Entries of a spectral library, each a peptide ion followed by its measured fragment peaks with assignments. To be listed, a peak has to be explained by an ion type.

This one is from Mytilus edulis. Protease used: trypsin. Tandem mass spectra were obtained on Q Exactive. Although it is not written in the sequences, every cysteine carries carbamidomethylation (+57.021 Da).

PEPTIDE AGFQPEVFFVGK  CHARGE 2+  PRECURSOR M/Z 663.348
101.0710=13 = a2
102.0551=3 = E immonium
120.0807=100 = F immonium
129.0658=2 = b2
129.1023=18 = y1-H2O
130.0861=6 = y1-NH3
147.1127=10 = y1
177.1017=6 = internal GF-CO
186.1231=2 = y2-H2O
201.1228=8 = internal EV-CO
204.1340=10 = y2
205.0966=3 = internal GF
227.1014=9 = internal PE
229.1172=2 = internal EV
267.1487=2 = internal FF-CO
276.1336=19 = b3
295.1428=3 = internal FF
303.2022=6 = y3
326.1703=13 = internal PEV
450.2698=8 = y4
473.2397=5 = internal PEVF
516.7792=2 = y9-H2O++
597.3389=9 = y5
620.3054=7 = internal PEVFF
696.4063=2 = y6
719.3760=3 = internal PEVFFV
922.5029=31 = y8
1033.5436=9 = y9-NH3
Assignment confidence: 99%

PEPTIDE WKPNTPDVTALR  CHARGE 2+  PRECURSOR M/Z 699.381
159.0914=18 = W immonium
175.1186=5 = y1
184.1072=4 = internal PN-CO
212.1025=10 = internal PN
213.0866=2 = internal PD
216.0972=2 = internal NT
298.1542=33 = b2-NH3
313.1495=7 = internal PNT
315.1810=6 = b2
359.2404=2 = y3
386.2216=3 = y7++
427.7403=4 = y8-H2O++
460.2862=3 = y4
533.2854=3 = y10-H2O++
542.2924=6 = y10++
559.3546=12 = y5
597.8324=2 = y11-NH3++
606.3414=4 = y11++
674.3842=2 = y6
771.4335=26 = y7
872.4836=9 = y8
986.5207=9 = y9
1065.5654=3 = y10-H2O
1066.5544=4 = y10-NH3
1083.5768=100 = y10
Assignment confidence: 99%

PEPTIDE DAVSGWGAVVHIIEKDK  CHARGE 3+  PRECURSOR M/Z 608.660
129.1019=41 = y1-H2O
130.0857=18 = y1-NH3
147.1123=30 = y1
159.0758=99 = a2
159.0910=95 = W immonium
187.0710=100 = b2
258.1437=16 = a3
262.1386=35 = y2
286.1388=28 = b3
350.2167=16 = internal VHI
373.1692=18 = b4
388.1624=19 = internal SGWG
390.2341=22 = y3
519.2760=28 = y4
604.8527=37 = y11++
632.3588=46 = y5
697.8959=25 = y12++
726.4073=29 = y13++
726.9046=36 = y13++ M+1
745.4412=49 = y6
769.9189=64 = y14++
770.4191=73 = y14++ M+1
819.4585=25 = y15++
882.5034=81 = y7
981.5707=65 = y8
1080.6378=47 = y9
1208.6974=58 = y11
Assignment confidence: 99%

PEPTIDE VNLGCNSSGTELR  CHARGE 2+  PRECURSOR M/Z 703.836
102.0549=3 = E immonium
133.0425=10 = C(cam) immonium
175.1183=22 = y1
186.1233=7 = a2
197.0913=13 = b2-NH3
200.1386=15 = internal NL-CO
214.1179=69 = b2
218.0585=3 = internal GC
228.1329=12 = internal NL
231.0966=3 = internal TE
288.2016=20 = y2
327.2011=7 = b3
331.1404=3 = internal LGC
367.1976=6 = b4-NH3
417.2392=5 = y3
512.2240=3 = y9++
575.3129=21 = y5
662.3429=29 = y6
731.3580=3 = y7-H2O
749.3748=26 = y7
846.3922=10 = y8-NH3
863.4193=38 = y8
1006.4164=7 = y9-NH3
1023.4496=30 = y9
1080.4705=100 = y10
1193.5514=35 = y11
Assignment confidence: 99%